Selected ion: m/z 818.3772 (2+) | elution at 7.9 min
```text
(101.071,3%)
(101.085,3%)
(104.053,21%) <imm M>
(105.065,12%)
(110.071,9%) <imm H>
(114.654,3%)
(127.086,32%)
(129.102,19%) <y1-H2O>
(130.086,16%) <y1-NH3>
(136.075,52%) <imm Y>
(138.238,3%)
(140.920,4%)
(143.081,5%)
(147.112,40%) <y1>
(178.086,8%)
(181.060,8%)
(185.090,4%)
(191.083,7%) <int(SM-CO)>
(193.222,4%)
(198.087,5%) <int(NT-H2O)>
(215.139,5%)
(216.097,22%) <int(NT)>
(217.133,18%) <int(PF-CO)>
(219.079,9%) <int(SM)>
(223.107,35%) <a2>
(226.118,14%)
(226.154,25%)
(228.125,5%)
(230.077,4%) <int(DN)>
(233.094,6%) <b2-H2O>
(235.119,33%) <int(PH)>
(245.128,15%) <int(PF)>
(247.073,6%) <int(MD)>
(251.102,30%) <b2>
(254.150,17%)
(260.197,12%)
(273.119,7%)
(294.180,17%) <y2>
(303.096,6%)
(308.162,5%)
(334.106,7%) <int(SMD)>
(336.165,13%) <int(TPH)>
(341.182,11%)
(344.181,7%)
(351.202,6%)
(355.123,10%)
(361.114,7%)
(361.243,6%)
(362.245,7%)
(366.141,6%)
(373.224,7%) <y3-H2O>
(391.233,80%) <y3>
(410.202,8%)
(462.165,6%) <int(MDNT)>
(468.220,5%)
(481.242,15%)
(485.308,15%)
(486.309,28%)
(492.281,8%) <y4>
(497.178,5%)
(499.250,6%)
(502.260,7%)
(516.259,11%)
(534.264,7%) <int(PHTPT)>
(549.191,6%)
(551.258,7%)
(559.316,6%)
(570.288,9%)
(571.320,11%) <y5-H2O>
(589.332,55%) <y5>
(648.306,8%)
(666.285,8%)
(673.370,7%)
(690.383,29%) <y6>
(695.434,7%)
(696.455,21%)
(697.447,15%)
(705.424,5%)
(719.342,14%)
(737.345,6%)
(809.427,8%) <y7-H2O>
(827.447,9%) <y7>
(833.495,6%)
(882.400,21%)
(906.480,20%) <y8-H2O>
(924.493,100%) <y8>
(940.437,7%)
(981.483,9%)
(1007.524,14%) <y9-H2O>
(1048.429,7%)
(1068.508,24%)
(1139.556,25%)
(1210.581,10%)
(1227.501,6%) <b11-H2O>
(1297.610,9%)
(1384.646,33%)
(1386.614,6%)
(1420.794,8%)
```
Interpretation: YSMDNTPHTPTPFK [confident, 99%]
Modifications: none
Formula: C73H106N18O23S
Calculated mass: 1634.7399 Da
Cleavages seen: 9 of 13
Residues the ladder does not order: Y1-S2, M3-T6

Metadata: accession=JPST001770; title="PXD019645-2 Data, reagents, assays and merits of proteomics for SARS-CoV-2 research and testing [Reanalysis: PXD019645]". Digestion enzyme: trypsin. The spectra were recorded on Orbitrap Fusion Lumos.